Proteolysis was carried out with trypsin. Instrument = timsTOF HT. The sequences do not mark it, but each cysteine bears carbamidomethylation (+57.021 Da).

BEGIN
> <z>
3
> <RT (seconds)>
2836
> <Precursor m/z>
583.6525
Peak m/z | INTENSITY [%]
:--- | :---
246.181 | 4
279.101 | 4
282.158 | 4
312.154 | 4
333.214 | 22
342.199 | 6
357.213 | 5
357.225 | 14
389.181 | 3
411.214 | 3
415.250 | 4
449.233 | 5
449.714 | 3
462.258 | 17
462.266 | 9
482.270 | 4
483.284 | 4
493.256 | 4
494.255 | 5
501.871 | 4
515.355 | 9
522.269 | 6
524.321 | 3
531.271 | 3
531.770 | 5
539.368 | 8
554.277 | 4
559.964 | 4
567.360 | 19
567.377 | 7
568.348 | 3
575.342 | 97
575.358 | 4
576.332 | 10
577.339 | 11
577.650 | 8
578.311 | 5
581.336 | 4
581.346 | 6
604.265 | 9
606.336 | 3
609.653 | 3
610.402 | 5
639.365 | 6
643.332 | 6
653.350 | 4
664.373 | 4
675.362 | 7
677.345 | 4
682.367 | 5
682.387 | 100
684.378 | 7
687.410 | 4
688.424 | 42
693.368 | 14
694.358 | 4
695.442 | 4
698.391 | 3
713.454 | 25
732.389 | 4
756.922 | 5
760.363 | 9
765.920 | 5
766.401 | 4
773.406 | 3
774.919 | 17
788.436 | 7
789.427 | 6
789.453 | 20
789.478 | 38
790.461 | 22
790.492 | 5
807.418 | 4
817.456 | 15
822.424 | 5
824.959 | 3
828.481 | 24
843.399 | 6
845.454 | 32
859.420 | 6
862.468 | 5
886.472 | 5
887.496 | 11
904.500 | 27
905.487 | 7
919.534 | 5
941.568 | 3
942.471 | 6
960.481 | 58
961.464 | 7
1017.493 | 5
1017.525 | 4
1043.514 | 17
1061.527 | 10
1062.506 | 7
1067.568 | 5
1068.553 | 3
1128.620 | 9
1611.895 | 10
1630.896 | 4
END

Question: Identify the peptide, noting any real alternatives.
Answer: {"TVRPLDYDTILESVK": 0.99}

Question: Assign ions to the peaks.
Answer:
y2 246.181
y3 333.214
b3 357.225
y4 462.258
int. RPLD 482.270
b9-H2O^2 522.269
b9^2 531.271
a5 539.368
b5 567.360
y5 575.342
p-H2O^3 577.650
int. PLDYD 604.265
b6-H2O 664.373
b6 682.387
y6 688.424
y13-H2O^2 765.920
y13-NH3^2 766.401
y13^2 774.919
y7 789.478
a7 817.456
b7 845.454
y8 904.500
b8-H2O 942.471
b8 960.481
b9-H2O 1043.514
b9 1061.527
y9 1067.568
Probably mixed in: NIQHISIIDPTGIVVK (3+), giving b4 493.256, y5 515.355, b5 606.336, b6 693.368, y7 713.454, y8 828.481, b8 919.534, y9 941.568